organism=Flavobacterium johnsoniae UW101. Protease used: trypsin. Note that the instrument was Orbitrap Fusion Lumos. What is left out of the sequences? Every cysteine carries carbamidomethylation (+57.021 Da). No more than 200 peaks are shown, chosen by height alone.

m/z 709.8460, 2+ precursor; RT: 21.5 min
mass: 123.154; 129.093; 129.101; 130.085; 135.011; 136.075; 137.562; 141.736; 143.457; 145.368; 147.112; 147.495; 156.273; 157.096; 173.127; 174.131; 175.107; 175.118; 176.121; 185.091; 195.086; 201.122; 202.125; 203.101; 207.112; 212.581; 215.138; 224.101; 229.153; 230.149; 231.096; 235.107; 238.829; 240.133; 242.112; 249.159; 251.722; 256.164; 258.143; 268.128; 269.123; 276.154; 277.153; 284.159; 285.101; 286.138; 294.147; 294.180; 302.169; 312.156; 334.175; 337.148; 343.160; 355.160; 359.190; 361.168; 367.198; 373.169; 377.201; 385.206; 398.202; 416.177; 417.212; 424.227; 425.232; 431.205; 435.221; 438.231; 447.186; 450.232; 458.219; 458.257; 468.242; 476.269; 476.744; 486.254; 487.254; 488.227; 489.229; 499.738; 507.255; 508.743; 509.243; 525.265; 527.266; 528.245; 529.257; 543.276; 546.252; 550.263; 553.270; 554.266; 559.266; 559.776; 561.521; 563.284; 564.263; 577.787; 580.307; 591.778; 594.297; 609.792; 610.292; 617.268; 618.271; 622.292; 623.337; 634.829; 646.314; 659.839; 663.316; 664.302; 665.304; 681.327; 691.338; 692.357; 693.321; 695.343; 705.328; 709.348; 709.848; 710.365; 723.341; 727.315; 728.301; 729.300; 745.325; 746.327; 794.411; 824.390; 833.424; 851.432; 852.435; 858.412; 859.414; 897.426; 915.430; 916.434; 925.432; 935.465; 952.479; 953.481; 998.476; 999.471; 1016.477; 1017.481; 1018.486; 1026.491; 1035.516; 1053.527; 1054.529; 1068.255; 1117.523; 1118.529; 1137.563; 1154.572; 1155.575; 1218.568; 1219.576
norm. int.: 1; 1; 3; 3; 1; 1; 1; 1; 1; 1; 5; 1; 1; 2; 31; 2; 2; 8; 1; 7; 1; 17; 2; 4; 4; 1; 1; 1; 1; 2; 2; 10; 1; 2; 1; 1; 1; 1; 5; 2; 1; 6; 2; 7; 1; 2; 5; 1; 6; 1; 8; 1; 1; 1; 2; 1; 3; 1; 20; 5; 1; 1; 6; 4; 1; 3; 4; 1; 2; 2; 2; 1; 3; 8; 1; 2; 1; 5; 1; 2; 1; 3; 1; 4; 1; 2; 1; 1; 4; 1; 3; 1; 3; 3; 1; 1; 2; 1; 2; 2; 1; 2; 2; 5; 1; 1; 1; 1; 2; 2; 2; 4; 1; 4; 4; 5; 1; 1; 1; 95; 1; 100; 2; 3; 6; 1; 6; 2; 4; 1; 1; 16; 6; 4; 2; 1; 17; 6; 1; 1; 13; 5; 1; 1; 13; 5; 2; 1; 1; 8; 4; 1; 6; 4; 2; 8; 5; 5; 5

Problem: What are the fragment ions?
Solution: 147.112 (y1), 294.147 (y2), 431.205 (y3), 488.227 (y4), 617.268 (y5), 745.325 (y6), 373.169 (y6^2), 858.412 (y7), 915.430 (y8), 458.219 (y8^2), 1016.477 (y9), 508.743 (y9^2), 1117.523 (y10), 559.266 (y10^2), 1218.568 (y11), 609.792 (y11^2), 201.122 (b2), 302.169 (b3), 129.101 (y1-H2O), 130.085 (y1-NH3), 230.149 (y2-CH4SO), 424.227 (y4-CH4SO), 553.270 (y5-CH4SO), 681.327 (y6-CH4SO), 727.315 (y6-H2O), 728.301 (y6-NH3), 794.411 (y7-CH4SO), 851.432 (y8-CH4SO), 897.426 (y8-H2O), 952.479 (y9-CH4SO), 998.476 (y9-H2O), 476.744 (y9-CH4SO^2), 499.738 (y9-H2O^2), 1053.527 (y10-CH4SO), 527.266 (y10-CH4SO^2), 550.263 (y10-H2O^2), 1154.572 (y11-CH4SO), 577.787 (y11-CH4SO^2), 284.159 (b3-H2O), 385.206 (b4-H2O), 486.254 (b5-H2O), 543.276 (b6-H2O), 554.266 (b11-H2O^2), 173.127 (a2), 709.848 (precursor^2), 175.107 (int(TT-CO)), 185.091 (int(TT-H2O)), 195.086 (int(GH)), 203.101 (int(TT)), 215.138 (int(LT)), 285.101 (int(HM[Oxidation])), 361.168 (int(TTTG)), 174.131 (a2 M+1), 202.125 (b2 M+1), 425.232 (y4-CH4SO M+1), 487.254 (b5-H2O M+1), 489.229 (y4 M+1), 509.243 (y9^2 M+1), 610.292 (y11^2 M+1), 618.271 (y5 M+1), 729.300 (y6-NH3 M+1), 746.327 (y6 M+1), 852.435 (y8-CH4SO M+1), 859.414 (y7 M+1), 916.434 (y8 M+1), 953.481 (y9-CH4SO M+1), 999.471 (y9-H2O M+1), 1017.481 (y9 M+1), 1018.486 (y9 M+2), 1054.529 (y10-CH4SO M+1), 1118.529 (y10 M+1), 1155.575 (y11-CH4SO M+1), 1219.576 (y11 M+1)

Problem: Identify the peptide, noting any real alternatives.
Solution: SLTTTGIQEGHM[Oxidation]K - 0.99

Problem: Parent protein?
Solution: 3-hydroxy-3-methylglutaryl coenzyme A reductase (Fjoh_1418, A5FK21), residues 382 to 394.

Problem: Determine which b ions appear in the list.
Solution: b2 and b3.